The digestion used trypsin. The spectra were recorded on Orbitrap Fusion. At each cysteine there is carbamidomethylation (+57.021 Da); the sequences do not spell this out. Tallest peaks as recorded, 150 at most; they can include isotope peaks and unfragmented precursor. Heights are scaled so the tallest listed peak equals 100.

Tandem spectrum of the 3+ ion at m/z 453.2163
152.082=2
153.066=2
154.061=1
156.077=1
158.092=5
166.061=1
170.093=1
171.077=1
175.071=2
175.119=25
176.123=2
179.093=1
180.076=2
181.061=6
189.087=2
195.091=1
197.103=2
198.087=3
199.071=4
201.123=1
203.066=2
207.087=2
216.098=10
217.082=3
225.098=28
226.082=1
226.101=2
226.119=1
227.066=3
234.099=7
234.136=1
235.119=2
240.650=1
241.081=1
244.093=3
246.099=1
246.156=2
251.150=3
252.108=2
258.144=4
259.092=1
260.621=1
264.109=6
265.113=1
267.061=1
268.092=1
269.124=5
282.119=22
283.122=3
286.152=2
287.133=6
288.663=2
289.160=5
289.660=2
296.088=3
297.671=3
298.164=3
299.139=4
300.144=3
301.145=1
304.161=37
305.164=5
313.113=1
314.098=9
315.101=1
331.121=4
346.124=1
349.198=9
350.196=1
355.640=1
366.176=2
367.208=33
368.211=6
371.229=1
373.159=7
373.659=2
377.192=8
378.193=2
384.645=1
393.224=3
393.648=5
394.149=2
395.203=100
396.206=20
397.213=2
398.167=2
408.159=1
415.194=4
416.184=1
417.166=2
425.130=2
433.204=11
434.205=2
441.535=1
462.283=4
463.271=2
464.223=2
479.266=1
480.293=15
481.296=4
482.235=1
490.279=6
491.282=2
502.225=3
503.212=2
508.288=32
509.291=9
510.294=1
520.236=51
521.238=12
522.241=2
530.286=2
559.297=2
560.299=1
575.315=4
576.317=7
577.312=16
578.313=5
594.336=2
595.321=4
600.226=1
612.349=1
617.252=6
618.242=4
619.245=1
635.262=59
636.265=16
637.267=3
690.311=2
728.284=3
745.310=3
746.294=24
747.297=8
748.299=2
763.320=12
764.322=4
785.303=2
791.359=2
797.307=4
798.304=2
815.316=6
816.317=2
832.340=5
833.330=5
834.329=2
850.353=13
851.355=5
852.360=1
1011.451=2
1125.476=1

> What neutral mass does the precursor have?
The calculation (m/z − 1.00728) × 3 returns 1356.627 Da.

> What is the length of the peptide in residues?
Its length is 12 residues.

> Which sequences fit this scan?
HSGLISQDSEER 99%

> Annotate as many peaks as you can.
b(4) at 395.203, y(5) at 635.262, y(4) at 520.236, y(2) at 304.161, a(4) at 367.208, b(5) at 508.288, b(2) at 225.098, y(1) at 175.119, y(6)-NH3 at 746.294, b(3) at 282.119, b(4) 13C at 396.206, b(6)-H2O at 577.312, y(5) 13C at 636.265, a(5) at 480.293, y(7) at 850.353, y(6) at 763.320, y(4) 13C at 521.238, y(3) at 433.204, int. SQ at 216.098, b(5) 13C at 509.291, y(6)-NH3 13C at 747.297, b(4)-H2O at 377.192, y(6)-H2O++ at 373.159, a(4) 13C at 368.211, y(2)-NH3 at 287.133, b(5)-H2O at 490.279, y(5)-H2O at 617.252, b(3)-H2O at 264.109, y(7) 13C at 851.355, y(1)-NH3 at 158.092, y(7)-H2O at 832.340, b(6)-H2O++ at 289.160, y(7)-NH3 at 833.330, y(2) 13C at 305.164, b(6)-H2O 13C at 578.313, int. SGL at 258.144, int. SE-H2O at 199.071, y(5)-NH3 at 618.242, y(6) 13C at 764.322, y(3)-H2O at 415.194, b(6) at 595.321, a(5) 13C at 481.296, int. SE at 217.082, y(5) 13C2 at 637.267, int. SQ-H2O at 198.087, y(4)-H2O at 502.225, b(6)++ at 298.164, y(6)-H2O at 745.310, b(3) 13C at 283.122, int. QD at 244.093, y(4)-NH3 at 503.212, y(4)-NH3++ at 252.108, a(2) at 197.103, b(2) 13C at 226.101, y(6)-H2O++ 13C at 373.659, y(2)-H2O at 286.152, y(7)-NH3++ at 417.166, b(2)-H2O at 207.087, y(3) 13C at 434.205, b(4) 13C2 at 397.213, int. SE-CO at 189.087, y(6)-NH3 13C2 at 748.299, b(5)-H2O 13C at 491.282, y(4) 13C2 at 522.241, y(1) 13C at 176.123, b(4)-H2O 13C at 378.193, int. DS-CO at 175.071, int. DS at 203.066, y(7)-NH3 13C at 834.329, b(6)-H2O++ 13C at 289.660, int. EE at 259.092, int. EE-H2O at 241.081, int. IS at 201.123, int. SGLI at 371.229, y(7) 13C2 at 852.360, b(3)-H2O 13C at 265.113, int. SEE at 346.124, y(4)++ at 260.621, b(5) 13C2 at 510.294, y(5)-NH3 13C at 619.245

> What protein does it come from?
2-oxoglutarate dehydrogenase E1 component (sucA, Q5LXC7, Ruegeria pomeroyi), residues 665 to 676.

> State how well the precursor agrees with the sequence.
Calculated m/z 453.2163 implies an error of +0.1 ppm.

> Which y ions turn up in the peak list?
y1, y2, y3, y4, y5, y6 and y7.